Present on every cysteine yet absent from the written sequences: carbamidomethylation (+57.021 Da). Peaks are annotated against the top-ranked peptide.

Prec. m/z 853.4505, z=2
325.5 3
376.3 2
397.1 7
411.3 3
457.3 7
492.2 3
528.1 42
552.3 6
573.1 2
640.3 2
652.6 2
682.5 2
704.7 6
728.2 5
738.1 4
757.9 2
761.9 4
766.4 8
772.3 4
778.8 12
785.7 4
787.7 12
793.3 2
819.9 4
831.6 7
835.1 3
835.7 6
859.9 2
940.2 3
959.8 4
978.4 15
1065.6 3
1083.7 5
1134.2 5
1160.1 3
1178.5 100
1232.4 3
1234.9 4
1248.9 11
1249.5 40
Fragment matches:
457.3  y4+
528.1  y5+
728.2  y7+
766.4  b6+
778.8  b14-H2O++
787.7  b14++ or y14-NH3++
978.4  b8+
1178.5  b10+
1232.4  b11-NH3+
1249.5  b11+
Best hit: DNNYMKIVSLAPEVL (confidence 99%)
PTMs: none; Molecular formula: C76H124N18O24S; Monoisotopic mass: 1704.8757 Da; Error: +6.3 ppm; Backbone bonds with an ion: 4 of 14; Taxon: Trichococcus patagoniensis; Observed mass: 1704.886 Da

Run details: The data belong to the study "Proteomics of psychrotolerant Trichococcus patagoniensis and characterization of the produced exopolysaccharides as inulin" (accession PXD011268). The specimen is from Trichococcus patagoniensis. Sample conditions: strain: DSM 18806T; material: cells; treatment: growth at 30 °C; extract: French press lysate, in-gel tryptic digest; fraction: gel slice d. The proteins underwent trypsin digestion. Setup: LTQ Orbitrap, CID. Low-resolution MS/MS; allow 0.5 m/z on fragment masses.